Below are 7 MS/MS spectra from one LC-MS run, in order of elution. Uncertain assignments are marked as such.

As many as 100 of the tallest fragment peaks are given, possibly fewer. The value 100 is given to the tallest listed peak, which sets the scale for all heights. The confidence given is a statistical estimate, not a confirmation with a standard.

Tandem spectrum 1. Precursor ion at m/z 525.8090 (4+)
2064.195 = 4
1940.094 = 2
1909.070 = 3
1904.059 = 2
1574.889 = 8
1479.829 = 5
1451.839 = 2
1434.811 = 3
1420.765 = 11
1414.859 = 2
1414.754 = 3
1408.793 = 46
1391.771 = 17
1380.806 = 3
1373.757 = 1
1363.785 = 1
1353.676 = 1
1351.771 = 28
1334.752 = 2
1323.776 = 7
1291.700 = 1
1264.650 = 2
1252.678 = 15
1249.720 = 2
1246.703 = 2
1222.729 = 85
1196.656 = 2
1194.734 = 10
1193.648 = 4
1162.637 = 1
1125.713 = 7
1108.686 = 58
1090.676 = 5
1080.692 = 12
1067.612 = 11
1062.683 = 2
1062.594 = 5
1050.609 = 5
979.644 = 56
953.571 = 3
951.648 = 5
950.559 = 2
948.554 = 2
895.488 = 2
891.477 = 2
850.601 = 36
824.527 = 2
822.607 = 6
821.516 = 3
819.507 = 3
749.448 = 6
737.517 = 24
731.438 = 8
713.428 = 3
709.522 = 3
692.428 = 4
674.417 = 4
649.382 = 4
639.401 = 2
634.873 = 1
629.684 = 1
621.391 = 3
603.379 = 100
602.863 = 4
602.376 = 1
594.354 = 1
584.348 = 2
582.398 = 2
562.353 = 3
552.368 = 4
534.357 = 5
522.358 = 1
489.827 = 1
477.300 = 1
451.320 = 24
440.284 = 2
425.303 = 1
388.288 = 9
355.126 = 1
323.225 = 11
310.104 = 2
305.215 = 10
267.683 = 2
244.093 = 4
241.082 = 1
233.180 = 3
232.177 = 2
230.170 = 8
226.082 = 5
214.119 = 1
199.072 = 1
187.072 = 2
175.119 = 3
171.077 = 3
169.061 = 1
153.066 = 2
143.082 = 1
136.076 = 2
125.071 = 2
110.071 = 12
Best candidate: (tmtpro)-K(tmtpro)LEENEGAS(-h2o)TK(tmtpro) - leaning, 70% or (tmtpro)-K(tmtpro)LEENEGAST(-h2o)K(tmtpro) - doubtful, 20%
Localization is not certain.
Protein match: SUMO-activating enzyme subunit 2 (Uba2, B1WC32); Measured neutral mass: 2099.207 Da
Fragment annotation for the first candidate: y1+ 451.320; y2+ 552.368; y3+ 621.391; y4+ 692.428; y5+ 749.448; b1+ 737.517; b2+ 850.601; b3+ 979.644; b4+ 1108.686; b5+ 1222.729; b6+ 1351.771; b7+ 1408.793; b8+ 1479.829; y2-H2O+ 534.357; y2-H2O++ 267.683; y3-H2O+ 603.379; y4-H2O+ 674.417; y5-H2O+ 731.438; b4-H2O+ 1090.676; b5-H2O++ 602.863; b6-NH3+ 1334.752; b7-NH3+ 1391.771; a1+ 709.522; a2+ 822.607; a3+ 951.648; a4+ 1080.692; a5+ 1194.734; a6+ 1323.776; a7+ 1380.806; a8+ 1451.839; parent++ 1050.609; internal S(-h2o)T-CO 143.082; internal S(-h2o)T-H2O 153.066; internal EG-H2O 169.061; internal S(-h2o)T 171.077; internal EG 187.072; internal EN-H2O 226.082; internal EN 244.093; intact tag 305.215

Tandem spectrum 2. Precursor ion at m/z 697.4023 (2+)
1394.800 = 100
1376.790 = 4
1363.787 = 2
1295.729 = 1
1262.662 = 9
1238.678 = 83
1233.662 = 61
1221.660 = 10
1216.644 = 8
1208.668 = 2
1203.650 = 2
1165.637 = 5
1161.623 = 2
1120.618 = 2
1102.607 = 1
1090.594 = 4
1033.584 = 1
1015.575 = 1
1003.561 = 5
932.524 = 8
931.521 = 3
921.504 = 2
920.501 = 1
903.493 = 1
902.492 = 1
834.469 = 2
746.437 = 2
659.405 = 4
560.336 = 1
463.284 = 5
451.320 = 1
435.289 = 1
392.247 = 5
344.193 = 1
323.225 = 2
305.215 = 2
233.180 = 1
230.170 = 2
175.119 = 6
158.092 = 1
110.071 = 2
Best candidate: (tmtpro)-SAPVSSSLSVR - fairly confident, 90%
Modified residues: a TMTpro tag on the N-terminus; Explained intensity: 12%; Bond coverage: 9 of 10; Protein match: Neurofilament light polypeptide (Nefl, P19527); Measured neutral mass: 1392.790 Da; Specificity: one end was not made by the enzyme
Fragment annotation: y1+ 175.119; y8+ 834.469; y9+ 931.521; b1+ 392.247; b2+ 463.284; b3+ 560.336; b4+ 659.405; b5+ 746.437; b7+ 920.501; b8+ 1033.584; b9+ 1120.618; y1-NH3+ 158.092; y3-NH3+ 344.193; b7-H2O+ 902.492; b8-H2O+ 1015.575; b9-H2O+ 1102.607; a2+ 435.289; intact tag 305.215

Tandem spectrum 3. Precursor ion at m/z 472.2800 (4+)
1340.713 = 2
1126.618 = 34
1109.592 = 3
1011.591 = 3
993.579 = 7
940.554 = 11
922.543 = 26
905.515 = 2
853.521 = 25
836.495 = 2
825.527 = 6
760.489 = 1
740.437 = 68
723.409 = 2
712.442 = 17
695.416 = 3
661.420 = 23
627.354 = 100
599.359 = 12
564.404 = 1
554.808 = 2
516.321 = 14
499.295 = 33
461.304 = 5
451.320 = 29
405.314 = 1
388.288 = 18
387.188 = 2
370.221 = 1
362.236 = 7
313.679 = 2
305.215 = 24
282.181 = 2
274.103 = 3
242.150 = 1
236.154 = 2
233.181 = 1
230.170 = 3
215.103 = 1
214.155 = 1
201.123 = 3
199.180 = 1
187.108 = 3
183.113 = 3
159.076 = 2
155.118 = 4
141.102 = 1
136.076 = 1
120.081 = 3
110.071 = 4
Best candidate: (tmtpro)-GHQLLSADVD(-h2o)IK(tmtpro) - fairly confident, 90%
Modified residues: a TMTpro tag on the N-terminus, dehydration on D10 and a TMTpro tag on K12; Explained intensity: 87%; Bond coverage: 11 of 11; Measured neutral mass: 1885.091 Da
Fragment annotation: y1+ 451.320; y2+ 564.404; y3+ 661.420; y4+ 760.489; b1+ 362.236; b2+ 499.295; b3+ 627.354; b4+ 740.437; b5+ 853.521; b6+ 940.554; b7+ 1011.591; b8+ 1126.618; b4-NH3+ 723.409; b5-NH3+ 836.495; b6-H2O+ 922.543; b7-H2O+ 993.579; b8-NH3+ 1109.592; b8-H2O++ 554.808; a3+ 599.359; a4+ 712.442; a5+ 825.527; internal SA 159.076; internal LS-H2O 183.113; internal DV-CO 187.108; internal LS 201.123; internal QL-CO 214.155; internal DV 215.103; internal QL 242.150; internal SAD 274.103; internal LSAD 387.188; imm(H) 110.071; intact tag 305.215

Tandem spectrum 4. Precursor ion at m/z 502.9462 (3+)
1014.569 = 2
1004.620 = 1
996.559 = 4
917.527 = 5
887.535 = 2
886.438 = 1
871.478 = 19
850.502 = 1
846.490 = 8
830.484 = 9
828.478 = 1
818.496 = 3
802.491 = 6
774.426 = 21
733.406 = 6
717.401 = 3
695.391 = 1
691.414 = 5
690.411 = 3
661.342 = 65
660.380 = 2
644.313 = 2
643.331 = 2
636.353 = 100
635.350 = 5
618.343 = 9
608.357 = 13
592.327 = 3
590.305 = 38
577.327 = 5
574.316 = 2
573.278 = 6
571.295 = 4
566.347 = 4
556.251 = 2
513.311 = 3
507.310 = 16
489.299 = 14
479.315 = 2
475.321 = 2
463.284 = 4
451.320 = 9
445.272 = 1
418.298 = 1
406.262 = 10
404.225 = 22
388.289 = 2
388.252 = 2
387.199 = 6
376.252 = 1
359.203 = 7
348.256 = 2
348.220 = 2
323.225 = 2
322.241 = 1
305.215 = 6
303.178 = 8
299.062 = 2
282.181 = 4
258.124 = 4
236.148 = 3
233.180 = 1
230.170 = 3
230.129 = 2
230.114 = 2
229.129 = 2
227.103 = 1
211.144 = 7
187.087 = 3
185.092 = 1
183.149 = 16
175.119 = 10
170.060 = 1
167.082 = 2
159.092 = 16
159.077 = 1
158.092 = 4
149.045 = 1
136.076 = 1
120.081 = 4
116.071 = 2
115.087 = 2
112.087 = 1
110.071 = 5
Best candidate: (tmtpro)-TTEPLAWTGAR - confident, 99%
Modified residues: a TMTpro tag on the N-terminus; Explained intensity: 77%; Bond coverage: 9 of 10; Protein match: Serine/threonine-protein phosphatase PGAM5, mitochondrial (Pgam5, Q562B5); Measured neutral mass: 1505.817 Da
Fragment annotation: y1+ 175.119; y3+ 303.178; y4+ 404.225; y5+ 590.305; y6+ 661.342; y7+ 774.426; y8+ 871.478; b1+ 406.262; b2+ 507.310; b3+ 636.353; b4+ 733.406; b5+ 846.490; b6+ 917.527; y1-NH3+ 158.092; y2-NH3+ 229.129; y4-NH3+ 387.199; y5-NH3+ 573.278; y6-H2O+ 643.331; y6-NH3+ 644.313; b2-H2O+ 489.299; b3-H2O+ 618.343; b5-H2O+ 828.478; a2+ 479.315; a3+ 608.357; a5+ 818.496; internal TG 159.077; internal PL-CO 183.149; internal PL 211.144; internal EP 227.103; internal TGA 230.114; internal AW-CO 230.129; internal AW 258.124; internal PLA 282.181; imm(R-NH3) 112.087; imm(W) 159.092; intact tag 305.215

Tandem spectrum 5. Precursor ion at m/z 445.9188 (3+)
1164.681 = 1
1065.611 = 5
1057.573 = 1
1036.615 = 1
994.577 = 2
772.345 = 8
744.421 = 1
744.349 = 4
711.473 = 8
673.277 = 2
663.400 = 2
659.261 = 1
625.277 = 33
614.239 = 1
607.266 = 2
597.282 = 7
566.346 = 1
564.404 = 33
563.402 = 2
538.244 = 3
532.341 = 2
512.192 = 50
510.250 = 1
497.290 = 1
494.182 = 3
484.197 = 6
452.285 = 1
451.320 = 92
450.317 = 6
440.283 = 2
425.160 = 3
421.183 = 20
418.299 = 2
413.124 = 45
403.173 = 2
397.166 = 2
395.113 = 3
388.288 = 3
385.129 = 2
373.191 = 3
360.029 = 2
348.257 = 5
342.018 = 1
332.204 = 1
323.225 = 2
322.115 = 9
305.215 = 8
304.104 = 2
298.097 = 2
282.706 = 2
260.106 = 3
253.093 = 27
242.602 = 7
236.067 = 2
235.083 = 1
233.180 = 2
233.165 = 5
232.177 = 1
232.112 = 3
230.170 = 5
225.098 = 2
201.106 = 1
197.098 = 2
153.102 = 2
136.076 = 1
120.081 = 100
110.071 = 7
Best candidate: DHC(cam)VLFLK(tmtpro) - confident, 99%
Modified residues: carbamidomethylation on C3 and a TMTpro tag on K8; Explained intensity: 80%; Bond coverage: 6 of 7; Protein match: Prolyl endopeptidase-like (Prepl, Q5HZA6); Measured neutral mass: 1334.735 Da
Fragment annotation: y1+ 451.320; y2+ 564.404; y2++ 282.706; y3+ 711.473; b2+ 253.093; b3+ 413.124; b4+ 512.192; b5+ 625.277; b6+ 772.345; b2-H2O+ 235.083; b3-H2O+ 395.113; b4-H2O+ 494.182; b5-H2O+ 607.266; a2+ 225.098; a3+ 385.129; a4+ 484.197; a5+ 597.282; a6+ 744.349; internal C(cam)V-CO 232.112; internal C(cam)V 260.106; internal HC(cam) 298.097; internal C(cam)VL 373.191; internal HC(cam)V 397.166; internal HC(cam)VL 510.250; imm(H) 110.071; imm(F) 120.081; intact tag 305.215

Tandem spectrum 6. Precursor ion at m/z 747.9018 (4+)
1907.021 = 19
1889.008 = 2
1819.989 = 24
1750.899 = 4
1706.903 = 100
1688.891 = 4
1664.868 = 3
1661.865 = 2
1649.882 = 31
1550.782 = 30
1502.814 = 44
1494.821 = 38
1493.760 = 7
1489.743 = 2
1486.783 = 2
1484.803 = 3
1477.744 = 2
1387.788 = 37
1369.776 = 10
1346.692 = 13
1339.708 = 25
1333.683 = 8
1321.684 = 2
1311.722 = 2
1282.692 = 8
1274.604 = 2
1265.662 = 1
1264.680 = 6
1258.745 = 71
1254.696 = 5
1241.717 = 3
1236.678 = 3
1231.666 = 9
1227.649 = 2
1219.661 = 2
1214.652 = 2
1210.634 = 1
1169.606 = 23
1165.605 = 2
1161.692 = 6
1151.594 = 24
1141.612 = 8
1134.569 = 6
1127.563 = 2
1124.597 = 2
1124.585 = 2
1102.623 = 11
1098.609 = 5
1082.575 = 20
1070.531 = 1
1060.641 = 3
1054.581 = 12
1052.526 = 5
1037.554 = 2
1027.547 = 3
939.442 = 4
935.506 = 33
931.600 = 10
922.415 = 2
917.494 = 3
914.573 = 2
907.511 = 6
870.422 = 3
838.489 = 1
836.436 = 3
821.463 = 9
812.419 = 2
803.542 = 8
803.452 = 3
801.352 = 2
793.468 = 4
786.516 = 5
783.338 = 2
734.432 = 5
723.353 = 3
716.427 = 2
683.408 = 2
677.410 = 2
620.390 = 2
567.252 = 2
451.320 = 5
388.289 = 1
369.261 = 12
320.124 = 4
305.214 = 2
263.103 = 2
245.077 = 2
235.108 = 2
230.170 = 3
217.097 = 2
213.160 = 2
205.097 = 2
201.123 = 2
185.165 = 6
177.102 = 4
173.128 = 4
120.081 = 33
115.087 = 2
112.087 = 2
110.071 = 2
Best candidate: VLRPPGGGSNFSLGFDEPTEQPVRK(tmtpro) - confident, 99%
Modified residues: a TMTpro tag on K25; Explained intensity: 77%; Bond coverage: 19 of 24; Protein match: Jupiter microtubule associated homolog 1 (Jpt1, Q6AXU6); Measured neutral mass: 2987.578 Da
Fragment annotation: y1+ 451.320; y4+ 803.542; y5+ 931.600; y6+ 1060.641; y7+ 1161.692; y8+ 1258.745; y9+ 1387.788; y10+ 1502.814; y11+ 1649.882; y12+ 1706.903; y13+ 1819.989; y14+ 1907.021; y15++ 1027.547; b2+ 213.160; b3+ 369.261; b6+ 620.390; b7+ 677.410; b8+ 734.432; b9+ 821.463; b10+ 935.506; b11+ 1082.575; b12+ 1169.606; b13+ 1282.692; b14+ 1339.708; b15+ 1486.783; y4-NH3+ 786.516; y5-NH3+ 914.573; y8-NH3+ 1241.717; y9-H2O+ 1369.776; y10-H2O+ 1484.803; y12-H2O+ 1688.891; y14-H2O+ 1889.008; b8-H2O+ 716.427; b9-H2O+ 803.452; b10-H2O+ 917.494; b12-H2O+ 1151.594; b13-H2O+ 1264.680; b13-NH3+ 1265.662; a2+ 185.165; a9+ 793.468; a10+ 907.511; a11+ 1054.581; a12+ 1141.612; a13+ 1254.696; a14+ 1311.722; internal SL-CO 173.128; internal GF-CO 177.102; internal SL 201.123; internal GF 205.097; internal FS-H2O 217.097; internal FS 235.108; internal DE 245.077; internal FD 263.103; internal GFD 320.124; imm(R-NH3) 112.087; imm(F) 120.081; intact tag 305.214

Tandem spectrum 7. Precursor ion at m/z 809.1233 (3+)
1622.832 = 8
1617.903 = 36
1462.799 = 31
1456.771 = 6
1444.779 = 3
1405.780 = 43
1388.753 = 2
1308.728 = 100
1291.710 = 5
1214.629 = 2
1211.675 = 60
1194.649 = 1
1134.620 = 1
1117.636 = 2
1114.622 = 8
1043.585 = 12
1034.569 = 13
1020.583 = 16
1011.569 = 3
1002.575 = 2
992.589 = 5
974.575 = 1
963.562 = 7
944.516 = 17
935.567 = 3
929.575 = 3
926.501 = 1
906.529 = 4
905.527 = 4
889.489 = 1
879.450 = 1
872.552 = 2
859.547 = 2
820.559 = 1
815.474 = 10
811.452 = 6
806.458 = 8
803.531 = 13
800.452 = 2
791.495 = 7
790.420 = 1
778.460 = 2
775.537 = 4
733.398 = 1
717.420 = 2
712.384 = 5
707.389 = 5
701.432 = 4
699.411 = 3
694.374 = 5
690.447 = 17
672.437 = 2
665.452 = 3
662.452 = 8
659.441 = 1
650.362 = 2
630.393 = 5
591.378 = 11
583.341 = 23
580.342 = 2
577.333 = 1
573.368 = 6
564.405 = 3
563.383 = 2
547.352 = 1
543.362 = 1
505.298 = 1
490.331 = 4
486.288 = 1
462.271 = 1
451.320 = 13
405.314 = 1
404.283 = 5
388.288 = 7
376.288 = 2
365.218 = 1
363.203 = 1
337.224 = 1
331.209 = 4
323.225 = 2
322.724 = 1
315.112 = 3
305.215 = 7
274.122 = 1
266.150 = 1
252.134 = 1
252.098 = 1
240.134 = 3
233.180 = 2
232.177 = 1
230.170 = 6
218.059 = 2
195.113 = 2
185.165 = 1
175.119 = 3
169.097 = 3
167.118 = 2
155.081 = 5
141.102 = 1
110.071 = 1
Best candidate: K(tmtpro)GTVLC(cam)GPPPAVENASLVGVR - tentative, 60% or (tmtpro)-KGTVLC(cam)GPPPAVENASLVGVR - tentative, 40%
Localization is not certain.
Protein match: Neurocan core protein (Ncan, P55067); Measured neutral mass: 2424.348 Da
Fragment annotation for the first candidate: y1+ 175.119; y3+ 331.209; y5+ 543.362; y6+ 630.393; y7+ 701.432; y8+ 815.474; y9+ 944.516; y10+ 1043.585; y11+ 1114.622; y12+ 1211.675; y13+ 1308.728; y14+ 1405.780; y15+ 1462.799; y16+ 1622.832; b2+ 490.331; b3+ 591.378; b4+ 690.447; b5+ 803.531; b6+ 963.562; b7+ 1020.583; b8+ 1117.636; y9-H2O+ 926.501; y12-NH3+ 1194.649; y13-NH3+ 1291.710; y14-NH3+ 1388.753; y15-H2O+ 1444.779; b3-H2O+ 573.368; b4-H2O+ 672.437; b7-H2O+ 1002.575; b15-H2O++ 889.489; a1+ 405.314; a3+ 563.383; a4+ 662.452; a5+ 775.537; a6+ 935.567; a7+ 992.589; internal PA-CO 141.102; internal GP 155.081; internal PP-CO 167.118; internal PA 169.097; internal PP 195.113; internal C(cam)G 218.059; internal GPP 252.134; internal PPA 266.150; internal LC(cam) 274.122; internal C(cam)GP 315.112; internal PPPA 363.203; internal PPAV 365.218; internal PPPAV 462.271; intact tag 305.215

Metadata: Source species: Rattus norvegicus. The protein sample was treated with trypsin for digestion. Source instrument: Q Exactive HF.